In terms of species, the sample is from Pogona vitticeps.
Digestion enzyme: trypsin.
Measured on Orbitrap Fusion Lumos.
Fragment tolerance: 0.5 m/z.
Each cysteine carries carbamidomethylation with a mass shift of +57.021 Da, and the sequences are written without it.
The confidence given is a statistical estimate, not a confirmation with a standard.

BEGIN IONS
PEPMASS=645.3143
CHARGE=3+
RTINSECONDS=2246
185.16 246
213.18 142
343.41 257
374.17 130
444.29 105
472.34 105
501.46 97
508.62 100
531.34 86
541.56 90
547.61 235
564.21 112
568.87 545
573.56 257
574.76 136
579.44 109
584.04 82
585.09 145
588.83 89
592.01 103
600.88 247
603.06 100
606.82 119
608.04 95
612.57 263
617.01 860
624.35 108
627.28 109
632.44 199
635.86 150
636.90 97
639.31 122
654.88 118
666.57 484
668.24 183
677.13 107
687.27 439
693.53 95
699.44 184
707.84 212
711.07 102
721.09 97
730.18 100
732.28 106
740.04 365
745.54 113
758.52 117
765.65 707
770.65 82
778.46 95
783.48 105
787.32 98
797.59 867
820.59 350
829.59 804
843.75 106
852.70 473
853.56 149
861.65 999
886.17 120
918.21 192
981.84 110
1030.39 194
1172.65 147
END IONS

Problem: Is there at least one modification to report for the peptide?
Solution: Yes - oxidation on M5.

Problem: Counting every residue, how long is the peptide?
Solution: Number of residues: 17.

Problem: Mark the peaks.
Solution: 472.34 y4; 343.41 y6++ +GR; 444.29 y8++ +SD; 508.62 y9++ +E; 573.56 y10++ +E; 617.01 y11++ +S; 666.57 y12++ +V; 740.04 y13++ +M(+15.99); 797.59 y14++ +D; 861.65 y15++ +Q; 612.57 y16+++ +L; 213.18 b2 +VL; 732.28 b13++; 829.59 b15++ +PV; 783.48 y7-NH3; 185.16 a2

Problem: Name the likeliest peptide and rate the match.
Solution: VLQDM(+15.99)VSEESDGRPVTR (prob. 99%)

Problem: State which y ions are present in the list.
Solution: y4, y6, y8, y9, y10, y11, y12, y13, y14, y15 and y16.